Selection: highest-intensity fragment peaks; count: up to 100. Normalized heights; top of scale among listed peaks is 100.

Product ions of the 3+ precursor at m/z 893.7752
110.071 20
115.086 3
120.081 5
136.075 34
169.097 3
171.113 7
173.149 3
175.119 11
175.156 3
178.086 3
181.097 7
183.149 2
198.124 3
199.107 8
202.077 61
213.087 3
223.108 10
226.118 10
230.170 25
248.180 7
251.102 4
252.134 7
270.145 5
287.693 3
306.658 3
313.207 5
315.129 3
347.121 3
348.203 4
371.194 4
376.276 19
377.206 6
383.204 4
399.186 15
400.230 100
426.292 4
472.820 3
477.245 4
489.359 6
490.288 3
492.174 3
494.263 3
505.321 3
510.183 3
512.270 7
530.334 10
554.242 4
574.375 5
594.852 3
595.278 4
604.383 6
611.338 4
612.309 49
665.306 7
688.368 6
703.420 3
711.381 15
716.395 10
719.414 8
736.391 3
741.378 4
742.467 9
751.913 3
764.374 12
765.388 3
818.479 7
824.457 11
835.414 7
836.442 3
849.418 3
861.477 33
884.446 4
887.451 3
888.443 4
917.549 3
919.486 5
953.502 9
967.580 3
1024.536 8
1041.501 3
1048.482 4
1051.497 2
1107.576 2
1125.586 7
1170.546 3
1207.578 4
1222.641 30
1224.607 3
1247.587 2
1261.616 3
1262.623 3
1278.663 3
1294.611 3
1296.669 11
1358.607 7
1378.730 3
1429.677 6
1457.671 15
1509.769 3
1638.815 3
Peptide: YSGSDIAPLHEMGVPTAELVPDPQR 99%
Mods: none
Theoretical neutral mass: 2678.3010 Da
Precursor error: +1.0 ppm
Share of listed intensity explained: 56%
Bond coverage: 16 of 24
Precursor neutral mass: 2678.304 Da
Order taken from the database: Y1-S2, G3-D5, I6-L9, P21-D22, P23-Q24
Fragment assignments: 110.071 -> imm(H), 136.075 -> imm(Y), 169.097 -> internal AP, 171.113 -> internal PT-CO, 175.119 -> y1, 181.097 -> internal PT-H2O, 198.124 -> internal PQ-CO, 199.107 -> internal PT, 213.087 -> internal PD, 223.108 -> a2, 226.118 -> internal PQ, 251.102 -> b2, 252.134 -> internal PTA-H2O, 270.145 -> internal PTA, 306.658 -> y5++, 347.121 -> internal SGSD, 348.203 -> internal PLH, 383.204 -> y3-NH3, 399.186 -> internal PTAE, 400.230 -> y3, 477.245 -> internal PLHE, 492.174 -> b5-H2O, 510.183 -> b5, 512.270 -> internal PTAEL, 595.278 -> y5-NH3, 611.338 -> internal PTAELV, 612.309 -> y5, 665.306 -> internal PLHEMG, 711.381 -> y6, 824.457 -> y7, 888.443 -> y16++, 953.502 -> y8, 1024.536 -> y9, 1041.501 -> b10, 1107.576 -> y10-H2O, 1125.586 -> y10, 1170.546 -> b11, 1222.641 -> y11, 1358.607 -> b13, 1378.730 -> y13, 1429.677 -> a14, 1457.671 -> b14, 1509.769 -> y14, 1638.815 -> y15

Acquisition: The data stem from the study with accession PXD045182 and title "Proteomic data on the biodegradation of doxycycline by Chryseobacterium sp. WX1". Sample from Chryseobacterium sp. P567. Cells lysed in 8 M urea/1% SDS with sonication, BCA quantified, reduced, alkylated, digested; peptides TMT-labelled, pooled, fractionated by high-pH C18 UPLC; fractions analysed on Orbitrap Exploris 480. The sample: strain: WX1; material: cells; time: 24 h; medium: doxycycline degradation medium. For digestion, trypsin was used. MS2 spectra: HCD, acquired on Orbitrap Exploris 480.